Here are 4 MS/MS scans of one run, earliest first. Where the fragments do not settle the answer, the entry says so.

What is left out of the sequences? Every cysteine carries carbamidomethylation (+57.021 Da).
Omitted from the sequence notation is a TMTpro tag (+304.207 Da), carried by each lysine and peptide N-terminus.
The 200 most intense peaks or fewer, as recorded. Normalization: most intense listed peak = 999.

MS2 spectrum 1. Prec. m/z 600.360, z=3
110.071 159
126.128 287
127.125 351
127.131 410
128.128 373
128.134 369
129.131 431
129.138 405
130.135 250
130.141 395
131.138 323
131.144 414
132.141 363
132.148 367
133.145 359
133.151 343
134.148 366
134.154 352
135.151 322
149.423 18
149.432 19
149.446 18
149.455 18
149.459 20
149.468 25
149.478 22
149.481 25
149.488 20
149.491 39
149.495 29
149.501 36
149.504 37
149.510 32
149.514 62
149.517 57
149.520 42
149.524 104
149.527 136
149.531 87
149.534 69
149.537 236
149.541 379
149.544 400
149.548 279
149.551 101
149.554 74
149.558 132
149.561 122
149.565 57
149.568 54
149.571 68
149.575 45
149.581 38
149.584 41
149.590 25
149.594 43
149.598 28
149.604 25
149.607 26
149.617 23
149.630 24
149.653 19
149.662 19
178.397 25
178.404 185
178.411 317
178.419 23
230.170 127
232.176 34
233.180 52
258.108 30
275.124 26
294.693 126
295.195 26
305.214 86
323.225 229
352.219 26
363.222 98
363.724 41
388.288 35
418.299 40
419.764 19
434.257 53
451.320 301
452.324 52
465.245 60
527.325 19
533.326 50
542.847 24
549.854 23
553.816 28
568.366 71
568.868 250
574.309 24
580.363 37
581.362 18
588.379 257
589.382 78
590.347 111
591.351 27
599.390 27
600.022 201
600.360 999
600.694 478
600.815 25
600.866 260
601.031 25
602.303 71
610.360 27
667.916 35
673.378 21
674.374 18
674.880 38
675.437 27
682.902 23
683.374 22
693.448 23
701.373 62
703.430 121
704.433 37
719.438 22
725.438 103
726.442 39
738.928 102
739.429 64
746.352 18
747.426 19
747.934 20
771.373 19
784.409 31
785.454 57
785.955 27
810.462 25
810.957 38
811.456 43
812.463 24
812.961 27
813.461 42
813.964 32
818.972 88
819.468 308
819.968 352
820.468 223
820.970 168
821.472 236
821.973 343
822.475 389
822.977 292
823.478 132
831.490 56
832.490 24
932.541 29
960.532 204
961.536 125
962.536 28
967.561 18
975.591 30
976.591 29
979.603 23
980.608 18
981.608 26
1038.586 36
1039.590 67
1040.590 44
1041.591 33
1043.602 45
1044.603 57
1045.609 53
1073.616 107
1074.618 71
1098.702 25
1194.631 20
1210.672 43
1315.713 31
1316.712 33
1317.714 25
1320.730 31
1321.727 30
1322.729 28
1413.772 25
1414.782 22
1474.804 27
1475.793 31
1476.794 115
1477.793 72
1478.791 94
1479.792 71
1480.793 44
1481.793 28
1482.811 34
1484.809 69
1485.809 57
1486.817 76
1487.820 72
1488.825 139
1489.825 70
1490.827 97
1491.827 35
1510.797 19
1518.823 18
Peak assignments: [(110.07, "imm(H)"), (126.13, "tag reporter"), (127.13, "tag reporter"), (127.13, "tag reporter"), (128.13, "tag reporter"), (128.13, "tag reporter"), (129.13, "tag reporter"), (129.14, "tag reporter"), (130.14, "tag reporter"), (130.14, "tag reporter"), (131.14, "tag reporter"), (131.14, "tag reporter"), (132.14, "tag reporter"), (132.15, "tag reporter"), (133.15, "tag reporter"), (133.15, "tag reporter"), (134.15, "tag reporter"), (134.15, "tag reporter"), (135.15, "tag reporter"), (294.69, "y2 2+"), (295.20, "y2 2+ M+1"), (305.21, "cleaved tag"), (363.22, "y3 2+"), (363.72, "y3 2+ M+1"), (419.76, "y4 2+"), (434.26, "b1"), (451.32, "y1"), (452.32, "y1 M+1"), (533.33, "b2"), (588.38, "y2"), (589.38, "y2 M+1"), (590.35, "b3"), (591.35, "b3 M+1"), (600.02, "parent 3+"), (600.36, "parent 3+ M+1"), (600.69, "parent 3+ M+2"), (601.03, "parent 3+ M+3"), (675.44, "a4"), (682.90, "y9 2+"), (703.43, "b4"), (704.43, "b4 M+1"), (725.44, "y3"), (726.44, "y3 M+1"), (831.49, "b5"), (832.49, "b5 M+1"), (932.54, "a6"), (960.53, "b6"), (961.54, "b6 M+1"), (962.54, "b6 M+2"), (967.56, "y5"), (1073.62, "b7"), (1074.62, "b7 M+1"), (1210.67, "b8")]
Putative peptide: EVGIQEIHHK selected as M+1, probability 0.90
Calculated monoisotopic mass: 1797.0394 Da; Species: Homo sapiens; Neutral mass: 1798.058 Da (M+1 peak); Order taken from the database: none

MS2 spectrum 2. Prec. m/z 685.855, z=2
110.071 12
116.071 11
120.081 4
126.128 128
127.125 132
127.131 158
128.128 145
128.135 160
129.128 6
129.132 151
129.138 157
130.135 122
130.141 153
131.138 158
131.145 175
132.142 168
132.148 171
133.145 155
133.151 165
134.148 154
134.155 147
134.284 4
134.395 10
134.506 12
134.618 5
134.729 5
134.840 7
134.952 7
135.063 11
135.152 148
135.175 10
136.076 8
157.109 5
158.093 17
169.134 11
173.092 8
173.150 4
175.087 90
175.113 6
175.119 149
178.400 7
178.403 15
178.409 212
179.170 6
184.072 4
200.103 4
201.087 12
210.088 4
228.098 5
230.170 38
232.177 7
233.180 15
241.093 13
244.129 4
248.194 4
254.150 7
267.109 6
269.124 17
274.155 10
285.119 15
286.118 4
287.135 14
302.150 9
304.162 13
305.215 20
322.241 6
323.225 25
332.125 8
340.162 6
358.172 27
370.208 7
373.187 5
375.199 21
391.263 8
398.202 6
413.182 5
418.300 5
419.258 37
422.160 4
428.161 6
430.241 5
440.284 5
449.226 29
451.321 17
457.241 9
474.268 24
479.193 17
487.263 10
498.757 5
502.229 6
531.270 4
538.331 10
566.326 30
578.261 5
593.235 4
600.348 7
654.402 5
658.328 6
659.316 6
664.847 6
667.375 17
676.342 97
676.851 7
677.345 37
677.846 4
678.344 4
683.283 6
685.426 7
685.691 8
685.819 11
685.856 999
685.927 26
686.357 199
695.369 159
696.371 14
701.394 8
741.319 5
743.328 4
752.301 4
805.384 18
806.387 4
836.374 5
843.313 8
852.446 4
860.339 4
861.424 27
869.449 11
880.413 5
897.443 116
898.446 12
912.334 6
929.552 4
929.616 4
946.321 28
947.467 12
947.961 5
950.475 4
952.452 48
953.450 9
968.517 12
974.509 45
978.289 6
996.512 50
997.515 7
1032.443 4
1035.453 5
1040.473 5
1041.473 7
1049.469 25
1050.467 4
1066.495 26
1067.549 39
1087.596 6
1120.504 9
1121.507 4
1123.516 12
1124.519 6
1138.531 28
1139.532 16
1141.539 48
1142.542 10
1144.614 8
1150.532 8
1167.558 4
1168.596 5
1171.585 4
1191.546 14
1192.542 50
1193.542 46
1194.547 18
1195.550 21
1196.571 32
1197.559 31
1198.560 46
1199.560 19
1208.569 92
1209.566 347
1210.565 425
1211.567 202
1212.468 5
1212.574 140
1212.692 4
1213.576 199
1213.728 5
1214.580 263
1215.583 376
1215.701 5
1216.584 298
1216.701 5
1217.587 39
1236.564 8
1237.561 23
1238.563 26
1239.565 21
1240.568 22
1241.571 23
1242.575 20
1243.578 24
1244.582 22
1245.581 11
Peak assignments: [(120.08, "imm(F)"), (126.13, "tag reporter"), (127.13, "tag reporter"), (127.13, "tag reporter"), (128.13, "tag reporter"), (128.14, "tag reporter"), (129.13, "tag reporter"), (129.13, "tag reporter"), (129.14, "tag reporter"), (130.14, "tag reporter"), (130.14, "tag reporter"), (131.14, "tag reporter"), (131.15, "tag reporter"), (132.14, "tag reporter"), (132.15, "tag reporter"), (133.15, "tag reporter"), (133.15, "tag reporter"), (134.15, "tag reporter"), (134.16, "tag reporter"), (135.15, "tag reporter"), (157.11, "y1-H2O"), (158.09, "y1-NH3"), (175.12, "y1"), (287.14, "y2-NH3"), (304.16, "y2"), (305.22, "cleaved tag"), (358.17, "y3-NH3"), (373.19, "internal W[+15.9949]VA"), (375.20, "y3"), (391.26, "a1"), (419.26, "b1"), (457.24, "y4-NH3"), (474.27, "y4"), (479.19, "internal FEW[+15.9949]"), (502.23, "internal EW[+15.9949]VA"), (538.33, "a2"), (566.33, "b2"), (578.26, "internal FEW[+15.9949]V"), (658.33, "y5-H2O"), (659.32, "y5-NH3"), (667.38, "a3"), (676.34, "y5"), (677.35, "y5 M+1"), (678.34, "y5 M+2"), (685.86, "parent 2+"), (686.36, "parent 2+ M+1"), (695.37, "b3"), (696.37, "b3 M+1"), (805.38, "y6"), (806.39, "y6 M+1"), (869.45, "a4"), (880.41, "b4-NH3"), (897.44, "b4"), (898.45, "b4 M+1"), (952.45, "y7"), (953.45, "y7 M+1"), (968.52, "a5"), (996.51, "b5"), (997.52, "b5 M+1"), (1067.55, "b6")]
Putative peptide: NFEW[+15.9949]VAER, probability 0.90
Calculated monoisotopic mass: 1369.6951 Da; Species: Homo sapiens; Neutral mass: 1369.695 Da; Order taken from the database: none

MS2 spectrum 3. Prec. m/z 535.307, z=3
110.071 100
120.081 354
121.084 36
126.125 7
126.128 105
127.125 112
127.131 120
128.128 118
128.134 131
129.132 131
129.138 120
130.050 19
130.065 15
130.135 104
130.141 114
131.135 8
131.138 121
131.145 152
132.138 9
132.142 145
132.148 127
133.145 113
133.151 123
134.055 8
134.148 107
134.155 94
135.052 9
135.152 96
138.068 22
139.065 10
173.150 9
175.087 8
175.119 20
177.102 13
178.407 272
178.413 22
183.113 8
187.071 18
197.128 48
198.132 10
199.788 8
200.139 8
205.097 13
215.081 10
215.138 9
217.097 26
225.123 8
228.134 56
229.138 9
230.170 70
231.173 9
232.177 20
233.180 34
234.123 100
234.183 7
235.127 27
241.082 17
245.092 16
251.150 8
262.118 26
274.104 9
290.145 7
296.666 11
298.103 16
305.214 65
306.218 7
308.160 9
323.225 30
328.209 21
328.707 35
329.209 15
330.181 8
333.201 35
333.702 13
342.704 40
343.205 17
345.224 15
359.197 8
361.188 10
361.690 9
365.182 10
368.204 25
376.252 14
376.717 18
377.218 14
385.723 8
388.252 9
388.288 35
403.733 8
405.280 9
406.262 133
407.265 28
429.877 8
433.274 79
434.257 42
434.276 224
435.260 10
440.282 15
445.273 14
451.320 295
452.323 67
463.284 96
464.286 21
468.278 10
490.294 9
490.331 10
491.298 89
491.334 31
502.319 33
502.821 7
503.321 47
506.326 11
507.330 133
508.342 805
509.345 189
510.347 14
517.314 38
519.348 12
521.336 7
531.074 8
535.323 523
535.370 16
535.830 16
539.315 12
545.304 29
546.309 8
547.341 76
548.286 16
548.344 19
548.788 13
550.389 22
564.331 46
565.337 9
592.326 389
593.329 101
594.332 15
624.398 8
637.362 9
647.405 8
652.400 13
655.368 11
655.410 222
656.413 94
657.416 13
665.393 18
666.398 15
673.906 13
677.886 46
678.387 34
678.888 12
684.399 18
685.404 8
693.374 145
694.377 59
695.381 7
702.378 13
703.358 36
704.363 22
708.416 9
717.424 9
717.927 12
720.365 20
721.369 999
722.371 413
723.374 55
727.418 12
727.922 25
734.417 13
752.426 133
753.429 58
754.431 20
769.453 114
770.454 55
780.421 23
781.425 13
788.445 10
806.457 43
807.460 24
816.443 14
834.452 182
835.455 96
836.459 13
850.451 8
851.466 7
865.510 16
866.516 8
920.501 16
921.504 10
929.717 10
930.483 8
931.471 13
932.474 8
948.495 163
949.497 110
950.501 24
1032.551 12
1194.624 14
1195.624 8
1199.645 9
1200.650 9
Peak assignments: [(120.08, "imm(F)"), (121.08, "imm(F) M+1"), (126.13, "tag reporter"), (126.13, "tag reporter"), (127.13, "tag reporter"), (127.13, "tag reporter"), (128.13, "tag reporter"), (128.13, "tag reporter"), (129.13, "tag reporter"), (129.14, "tag reporter"), (130.14, "tag reporter"), (130.14, "tag reporter"), (131.14, "tag reporter"), (131.14, "tag reporter"), (131.15, "tag reporter"), (132.14, "tag reporter"), (132.14, "tag reporter"), (132.15, "tag reporter"), (133.15, "tag reporter"), (133.15, "tag reporter"), (134.15, "tag reporter"), (134.16, "tag reporter"), (135.15, "tag reporter"), (177.10, "internal FG-CO"), (187.07, "internal GE"), (200.14, "internal IN-CO"), (205.10, "internal FG"), (228.13, "internal IN"), (229.14, "internal IN M+1"), (234.12, "internal NF-CO"), (235.13, "internal NF-CO M+1"), (262.12, "internal NF"), (305.21, "cleaved tag"), (306.22, "cleaved tag M+1"), (328.21, "y3 2+"), (376.72, "y4-NH3 2+"), (377.22, "y4-NH3 2+ M+1"), (406.26, "b1"), (407.27, "b1 M+1"), (445.27, "b2-H2O"), (451.32, "y1"), (452.32, "y1 M+1"), (463.28, "b2"), (464.29, "b2 M+1"), (490.33, "y2-H2O"), (508.34, "y2"), (509.35, "y2 M+1"), (510.35, "y2 M+2"), (564.33, "a3"), (565.34, "a3 M+1"), (592.33, "b3"), (593.33, "b3 M+1"), (594.33, "b3 M+2"), (655.41, "y3"), (656.41, "y3 M+1"), (657.42, "y3 M+2"), (693.37, "a4"), (694.38, "a4 M+1"), (695.38, "a4 M+2"), (703.36, "b4-H2O"), (704.36, "b4-H2O M+1"), (721.37, "b4"), (722.37, "b4 M+1"), (723.37, "b4 M+2"), (752.43, "y4-NH3"), (753.43, "y4-NH3 M+1"), (754.43, "y4-NH3 M+2"), (769.45, "y4"), (770.45, "y4 M+1"), (806.46, "a5"), (807.46, "a5 M+1"), (816.44, "b5-H2O"), (834.45, "b5"), (835.46, "b5 M+1"), (836.46, "b5 M+2"), (865.51, "y5-NH3"), (866.52, "y5-NH3 M+1"), (920.50, "a6"), (921.50, "a6 M+1"), (930.48, "b6-H2O"), (931.47, "b6-NH3"), (932.47, "b6-NH3 M+1"), (948.50, "b6"), (949.50, "b6 M+1"), (950.50, "b6 M+2")]
Putative peptide: TGEEINFGK selected as M+1, probability 0.99
Calculated monoisotopic mass: 1601.8910 Da; Species: Homo sapiens; Neutral mass: 1602.899 Da (M+1 peak); Order taken from the database: none

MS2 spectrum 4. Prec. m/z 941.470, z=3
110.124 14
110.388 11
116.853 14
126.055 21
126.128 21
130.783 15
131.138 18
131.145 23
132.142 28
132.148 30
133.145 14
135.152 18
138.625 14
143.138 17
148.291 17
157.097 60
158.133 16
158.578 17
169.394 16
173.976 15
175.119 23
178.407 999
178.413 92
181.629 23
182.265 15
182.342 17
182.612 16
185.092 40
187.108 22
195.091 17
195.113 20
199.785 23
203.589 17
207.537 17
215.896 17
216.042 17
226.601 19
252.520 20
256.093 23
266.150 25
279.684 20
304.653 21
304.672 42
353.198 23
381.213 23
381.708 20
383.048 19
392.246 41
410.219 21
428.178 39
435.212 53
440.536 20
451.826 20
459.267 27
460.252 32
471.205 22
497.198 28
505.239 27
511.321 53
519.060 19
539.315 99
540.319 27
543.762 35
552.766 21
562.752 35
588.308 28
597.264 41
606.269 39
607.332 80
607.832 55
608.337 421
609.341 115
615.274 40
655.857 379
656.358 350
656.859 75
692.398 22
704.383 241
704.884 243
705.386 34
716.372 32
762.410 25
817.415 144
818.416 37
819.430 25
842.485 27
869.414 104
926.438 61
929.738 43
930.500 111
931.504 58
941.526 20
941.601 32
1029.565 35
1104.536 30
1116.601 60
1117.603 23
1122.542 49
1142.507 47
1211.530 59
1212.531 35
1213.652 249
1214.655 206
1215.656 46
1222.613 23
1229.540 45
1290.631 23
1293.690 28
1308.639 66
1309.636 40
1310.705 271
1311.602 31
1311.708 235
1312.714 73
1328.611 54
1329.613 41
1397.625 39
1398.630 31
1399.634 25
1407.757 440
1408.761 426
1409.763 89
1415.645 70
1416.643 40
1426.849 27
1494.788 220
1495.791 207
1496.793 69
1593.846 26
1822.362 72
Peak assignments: [(126.13, "tag reporter"), (131.14, "tag reporter"), (131.15, "tag reporter"), (132.14, "tag reporter"), (132.15, "tag reporter"), (133.15, "tag reporter"), (135.15, "tag reporter"), (157.10, "internal SP-CO"), (175.12, "y1"), (185.09, "internal SP"), (187.11, "internal SV"), (195.11, "internal PP"), (381.21, "internal VSPP"), (392.25, "b1"), (459.27, "y4"), (511.32, "a2"), (539.32, "b2"), (540.32, "b2 M+1"), (588.31, "y5"), (607.33, "y11 2+"), (607.83, "y11 2+ M+1"), (655.86, "y12 2+"), (656.36, "y12 2+ M+1"), (656.86, "y12 2+ M+2"), (704.38, "y13 2+"), (704.88, "y13 2+ M+1"), (705.39, "y13 2+ M+2"), (716.37, "y6"), (817.42, "y7"), (818.42, "y7 M+1"), (869.41, "b5"), (926.44, "b6"), (930.50, "y8"), (931.50, "y8 M+1"), (1029.57, "y9"), (1116.60, "y10"), (1117.60, "y10 M+1"), (1142.51, "b8"), (1211.53, "b9-H2O"), (1212.53, "b9-H2O M+1"), (1213.65, "y11"), (1214.66, "y11 M+1"), (1215.66, "y11 M+2"), (1229.54, "b9"), (1293.69, "y12-NH3"), (1310.71, "y12"), (1311.71, "y12 M+1"), (1312.71, "y12 M+2"), (1328.61, "b10"), (1329.61, "b10 M+1"), (1397.63, "b11-H2O"), (1398.63, "b11-H2O M+1"), (1399.63, "b11-H2O M+2"), (1407.76, "y13"), (1408.76, "y13 M+1"), (1409.76, "y13 M+2"), (1415.65, "b11"), (1416.64, "b11 M+1"), (1494.79, "y14"), (1495.79, "y14 M+1"), (1496.79, "y14 M+2"), (1593.85, "y15")]
Putative peptide: SFCP[+15.9949]GGTDSVSPPPSVITQENLGR, probability 0.75 or another sequence or form, probability 0.25
Neutral mass: 2821.388 Da

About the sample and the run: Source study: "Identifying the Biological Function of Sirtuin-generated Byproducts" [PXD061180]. Species of origin: Homo sapiens. Sample conditions: strain: HCT116; material: cell lysate; extract: soluble fraction after 48-58 °C heat gradient; multiplexed treatments: water control, O-acetyl-ADP-ribose, ADP-ribose, nicotinamide, NAD, AMP (1 mM each). Digestion protease: trypsin. Fragmentation: HCD; instrument: Orbitrap Fusion Lumos.